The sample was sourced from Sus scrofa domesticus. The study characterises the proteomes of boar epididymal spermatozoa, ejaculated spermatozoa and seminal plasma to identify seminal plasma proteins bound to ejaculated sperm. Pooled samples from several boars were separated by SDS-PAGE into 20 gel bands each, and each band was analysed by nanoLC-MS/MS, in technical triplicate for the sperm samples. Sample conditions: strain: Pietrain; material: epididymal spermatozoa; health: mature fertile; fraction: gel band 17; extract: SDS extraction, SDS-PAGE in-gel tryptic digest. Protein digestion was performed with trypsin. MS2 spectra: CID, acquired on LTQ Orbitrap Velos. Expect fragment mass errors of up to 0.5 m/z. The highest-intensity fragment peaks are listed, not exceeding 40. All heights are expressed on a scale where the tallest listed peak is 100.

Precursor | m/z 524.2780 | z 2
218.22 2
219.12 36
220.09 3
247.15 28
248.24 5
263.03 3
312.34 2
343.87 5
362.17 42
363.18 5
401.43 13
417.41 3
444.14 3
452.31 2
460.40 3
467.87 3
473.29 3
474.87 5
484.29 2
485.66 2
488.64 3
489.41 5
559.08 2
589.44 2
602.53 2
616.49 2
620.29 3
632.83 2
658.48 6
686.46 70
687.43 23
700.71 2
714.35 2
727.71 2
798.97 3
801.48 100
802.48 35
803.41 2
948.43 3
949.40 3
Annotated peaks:
- 801.48: y8
- 686.46: y7
- 362.17: b3
- 219.12: a2
- 802.48: y8 M+1
- 247.15: b2
- 687.43: y7 M+1
- 401.43: y8++
- 658.48: b6
- 363.18: b3 M+1
- 343.87: y7++
- 474.87: y9++
- 948.43: y9
- 589.44: y6
- 218.22: y2
Hits:
  VFDPAQTAAK [99%]
Modified residues: none
Chemical formula: C47H74N12O15
Theoretical neutral mass: 1046.5397 Da
Precursor mass error: +1.7 ppm
Explained intensity: 84%
Bond coverage: 6 of 9
Protein's organism: Sus scrofa
Residues whose order the peaks leave open: A5-Q6, T7-A8, A9-K10